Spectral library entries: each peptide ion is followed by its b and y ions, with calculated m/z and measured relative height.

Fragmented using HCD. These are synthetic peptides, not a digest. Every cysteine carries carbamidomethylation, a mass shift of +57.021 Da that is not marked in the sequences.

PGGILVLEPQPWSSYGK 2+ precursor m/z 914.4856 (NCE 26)
```text
1681.858 = 1% b16
1624.837 = 1% b15
1503.784 = 25% y13
1461.774 = 2% b14
1390.700 = 38% y12
1374.742 = 2% b13
1291.632 = 67% y11
1287.710 = 3% b12
1178.548 = 51% y10
1049.505 = 100% y9
1004.578 = 9% b10
952.452 = 1% y8
824.394 = 23% y7
779.466 = 49% b8
650.424 = 31% b7
541.262 = 9% y5
537.340 = 58% b6
454.230 = 6% y4
438.271 = 52% b5
367.198 = 5% y3
325.187 = 42% b4
212.103 = 9% b3
204.134 = 5% y2
155.081 = 1% b2
147.113 = 1% y1
```

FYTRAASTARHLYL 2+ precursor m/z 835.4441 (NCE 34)
```text
1102.600 = 100% y10
1031.563 = 72% y9
969.479 = 32% b9
960.526 = 37% y8
769.897 = 55% b13^2+
761.910 = 27% y13^2+
688.365 = 41% b12^2+
680.378 = 55% y12^2+
631.823 = 55% b11^2+
568.288 = 47% b4
563.294 = 81% b10^2+
545.308 = 37% y4
311.139 = 50% b2
295.165 = 29% y2
```

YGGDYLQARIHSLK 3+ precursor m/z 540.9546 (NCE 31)
```text
1065.653 = 1% y9
952.569 = 3% y8
824.510 = 3% y7
737.875 = 1% b13^2+
729.397 = 100% y13^2+
700.886 = 38% y12^2+
681.333 = 2% b12^2+
672.375 = 6% y11^2+
637.817 = 1% b11^2+
614.862 = 21% y10^2+
597.372 = 1% y5
556.204 = 1% b5
533.330 = 9% y9^2+
484.288 = 2% y4
476.788 = 4% y8^2+
412.759 = 1% y7^2+
393.140 = 4% b4
347.229 = 6% y3
278.114 = 2% b3
260.197 = 2% y2
221.092 = 12% b2
147.113 = 4% y1
```

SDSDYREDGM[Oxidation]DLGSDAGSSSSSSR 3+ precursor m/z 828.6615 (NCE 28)
```text
1457.549 = 4% b13
1400.527 = 8% b12
1287.443 = 22% b11
1197.534 = 5% y13
1172.416 = 5% b10
1155.433 = 4% b23^2+
1084.450 = 63% y12
1027.429 = 25% y11
1025.381 = 6% b9
968.359 = 11% b8
940.397 = 29% y10
865.826 = 7% b16^2+
853.332 = 6% b7
830.307 = 10% b15^2+
825.370 = 47% y9
754.333 = 100% y8
729.278 = 7% b13^2+
724.290 = 6% b6
700.767 = 11% b12^2+
697.311 = 34% y7
644.225 = 38% b11^2+
610.279 = 32% y6
586.712 = 4% b10^2+
542.729 = 5% y12^2+
523.247 = 17% y5
436.215 = 12% y4
405.125 = 8% b4
349.183 = 4% y3
290.098 = 3% b3
262.151 = 4% y2
203.066 = 22% b2
175.119 = 4% y1
```

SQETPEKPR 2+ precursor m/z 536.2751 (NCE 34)
```text
856.452 = 64% y7
727.410 = 43% y6
626.362 = 100% y5
446.188 = 5% b4
400.267 = 16% y3
364.208 = 5% y6^2+
345.140 = 18% b3
313.685 = 16% y5^2+
272.172 = 19% y2
216.098 = 67% b2
175.119 = 34% y1
```

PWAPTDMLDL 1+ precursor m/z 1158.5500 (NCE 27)
```text
1027.455 = 22% b9
912.428 = 15% b8
875.418 = 34% y8
804.381 = 100% y7
799.344 = 15% b7
668.304 = 25% b6
553.277 = 5% b5
355.176 = 25% b3
284.139 = 11% b2
```

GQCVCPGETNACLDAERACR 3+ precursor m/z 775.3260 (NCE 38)
```text
1069.945 = 11% y18^2+
989.930 = 11% y17^2+
940.396 = 41% y16^2+
877.394 = 4% y7
860.380 = 100% y15^2+
811.854 = 19% y14^2+
783.343 = 6% y13^2+
762.368 = 26% y6
718.822 = 18% y12^2+
668.298 = 8% y11^2+
611.277 = 10% y10^2+
575.758 = 3% y9^2+
562.288 = 8% y4
445.186 = 6% b4
406.187 = 10% y3
381.687 = 12% y6^2+
346.118 = 46% b3
186.087 = 34% b2
175.119 = 18% y1
```

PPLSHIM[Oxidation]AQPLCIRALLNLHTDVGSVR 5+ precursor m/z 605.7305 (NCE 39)
```text
1097.570 = 9% y10
1021.556 = 11% b18^2+
1017.568 = 39% y18^2+
983.527 = 9% y9
912.499 = 14% y16^2+
870.443 = 26% y8
733.384 = 100% y7
721.400 = 8% y19^3+
678.714 = 19% y18^3+
646.363 = 11% y17^3+
645.372 = 14% b6
643.358 = 15% b17^3+
632.336 = 59% y6
532.288 = 41% b5
517.309 = 74% y5
496.255 = 8% b9^2+
492.267 = 8% y9^2+
435.725 = 23% y8^2+
432.226 = 7% b8^2+
418.241 = 23% y4
396.707 = 24% b7^2+
367.196 = 6% y7^2+
323.190 = 7% b6^2+
308.197 = 9% b3
274.187 = 11% y2
266.648 = 10% b5^2+
195.113 = 6% b2
175.119 = 81% y1
```

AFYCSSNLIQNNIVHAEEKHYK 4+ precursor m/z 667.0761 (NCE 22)
```text
1062.545 = 10% y18^2+
943.398 = 29% b8
861.950 = 32% y14^2+
830.314 = 15% b7
816.397 = 52% y20^3+
805.408 = 100% y13^2+
762.043 = 20% y19^3+
741.378 = 28% y12^2+
708.699 = 8% y18^3+
684.357 = 6% y11^2+
627.336 = 4% y10^2+
574.969 = 3% y14^3+
537.274 = 11% y13^3+
382.176 = 5% b3
219.113 = 20% b2
147.113 = 6% y1
```

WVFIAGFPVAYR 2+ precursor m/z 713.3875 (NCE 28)
```text
1239.688 = 5% y11
1140.620 = 78% y10
993.552 = 40% y9
880.468 = 100% y8
821.434 = 2% b7
809.430 = 82% y7
752.409 = 12% y6
674.366 = 2% b6
617.345 = 6% b5
605.341 = 38% y5
570.814 = 2% y10^2+
546.307 = 7% b4
508.288 = 3% y4
497.279 = 1% y9^2+
433.223 = 53% b3
409.219 = 3% y3
338.182 = 3% y2
286.155 = 81% b2
175.119 = 3% y1
```

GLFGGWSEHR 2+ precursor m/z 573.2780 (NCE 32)
```text
975.443 = 45% y8
971.437 = 1% b9
828.375 = 100% y7
771.353 = 34% y6
714.332 = 19% y5
705.336 = 1% b7
618.303 = 1% b6
544.767 = 3% y9^2+
528.253 = 40% y4
488.225 = 75% y8^2+
441.220 = 8% y3
432.224 = 2% b5
414.691 = 30% y7^2+
386.180 = 13% y6^2+
375.203 = 2% b4
357.670 = 4% y5^2+
318.181 = 5% b3
312.178 = 22% y2
175.119 = 12% y1
171.113 = 16% b2
```

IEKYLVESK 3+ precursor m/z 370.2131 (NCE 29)
```text
738.403 = 87% y6
647.376 = 13% b5
575.340 = 47% y5
534.292 = 23% b4
498.274 = 33% y8^2+
462.256 = 73% y4
433.753 = 25% y7^2+
371.229 = 6% b3
363.187 = 58% y3
243.134 = 13% b2
234.145 = 100% y2
231.632 = 7% y4^2+
147.113 = 49% y1
```

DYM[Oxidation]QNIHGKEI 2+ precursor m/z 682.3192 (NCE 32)
```text
1103.494 = 8% b9
1085.541 = 25% y9
975.399 = 5% b8
938.505 = 37% y8
918.377 = 28% b7
810.447 = 36% y7
781.319 = 18% b6
696.404 = 27% y6
668.234 = 24% b5
624.806 = 22% y10^2+
616.772 = 45% b10^2+
583.320 = 100% y5
554.192 = 10% b4
552.251 = 6% b9^2+
543.274 = 47% y9^2+
446.261 = 77% y4
426.133 = 40% b3
389.239 = 17% y3
279.098 = 50% b2
261.145 = 11% y2
132.102 = 11% y1
```

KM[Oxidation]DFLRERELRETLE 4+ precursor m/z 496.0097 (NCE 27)
```text
760.420 = 2% y6
618.312 = 81% y14^3+
611.993 = 11% b14^3+
574.298 = 3% b13^3+
569.300 = 28% y13^3+
540.616 = 4% b12^3+
530.958 = 100% y12^3+
407.873 = 4% b9^3+
391.165 = 21% b3
261.145 = 3% y2
148.060 = 32% y1
```